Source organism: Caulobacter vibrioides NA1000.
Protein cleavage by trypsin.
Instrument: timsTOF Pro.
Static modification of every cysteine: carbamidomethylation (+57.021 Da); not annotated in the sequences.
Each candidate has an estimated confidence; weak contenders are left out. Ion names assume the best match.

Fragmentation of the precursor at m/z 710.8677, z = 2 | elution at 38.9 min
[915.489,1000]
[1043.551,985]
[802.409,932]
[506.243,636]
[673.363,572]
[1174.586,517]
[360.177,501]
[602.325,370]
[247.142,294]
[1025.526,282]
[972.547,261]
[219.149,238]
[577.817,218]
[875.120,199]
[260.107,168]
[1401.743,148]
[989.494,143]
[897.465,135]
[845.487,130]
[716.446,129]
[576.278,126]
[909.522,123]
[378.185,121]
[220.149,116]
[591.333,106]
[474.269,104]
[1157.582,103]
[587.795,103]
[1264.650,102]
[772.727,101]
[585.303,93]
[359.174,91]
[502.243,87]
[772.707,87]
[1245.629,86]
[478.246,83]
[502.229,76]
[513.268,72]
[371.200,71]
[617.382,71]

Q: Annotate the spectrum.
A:
a_2 219.149
b_2 247.142
internal MQ 260.107
internal VMQ 359.174
b_3-H2O 360.177
b_3 378.185
y_4 474.269
a_4 478.246
b_4 506.243
y_9-H2O²⁺ 513.268
y_5-NH3 585.303
y_10²⁺ 587.795
y_5 602.325
y_6 673.363
y_7 802.409
y_8 915.489
y_9-H2O 1025.526
y_9 1043.551
y_10 1174.586

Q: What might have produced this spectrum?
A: FVMQLEAQLADR
Chance of being right: 0.99
Also possible: none

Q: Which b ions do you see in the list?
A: b2, b3 and b4.